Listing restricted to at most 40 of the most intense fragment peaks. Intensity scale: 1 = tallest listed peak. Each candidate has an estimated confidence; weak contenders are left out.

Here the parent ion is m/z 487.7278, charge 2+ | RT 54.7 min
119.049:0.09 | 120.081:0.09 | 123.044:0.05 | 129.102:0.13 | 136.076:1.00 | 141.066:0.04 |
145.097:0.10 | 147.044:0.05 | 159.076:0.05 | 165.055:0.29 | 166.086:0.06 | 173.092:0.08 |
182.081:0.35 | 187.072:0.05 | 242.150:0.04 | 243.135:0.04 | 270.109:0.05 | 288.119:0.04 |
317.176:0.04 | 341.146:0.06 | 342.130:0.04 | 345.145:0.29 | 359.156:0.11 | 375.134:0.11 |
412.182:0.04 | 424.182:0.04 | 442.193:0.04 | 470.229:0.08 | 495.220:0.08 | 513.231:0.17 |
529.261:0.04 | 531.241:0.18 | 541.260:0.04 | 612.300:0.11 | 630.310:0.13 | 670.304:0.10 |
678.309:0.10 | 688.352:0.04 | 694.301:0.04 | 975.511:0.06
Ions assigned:
182.081  y1 +Y
345.145  y2 +Y
173.092  b2 +TA
359.156  b4 +AD
531.241  b6 +TA
630.310  b7 +V
341.146  b4-H2O
442.193  b5-H2O
513.231  b6-H2O
612.300  b7-H2O
145.097  a2
159.076  internal-AD-CO
187.072  internal-AD
270.109  internal-ADT-H2O
288.119  internal-ADT
136.076  Y immonium
Candidates, best first: {"TAADTAVYY": "confident"}
Formula: C44H63N9O16
Intensity explained: 62%
Order not shown by the fragments: T1-A2, A3-D4, T5-A6

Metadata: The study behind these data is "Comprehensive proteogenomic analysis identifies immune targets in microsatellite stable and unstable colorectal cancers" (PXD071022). The sample derives from Homo sapiens. Data were acquired on peptides that had not been treated with a protease. Source instrument: Orbitrap Ascend.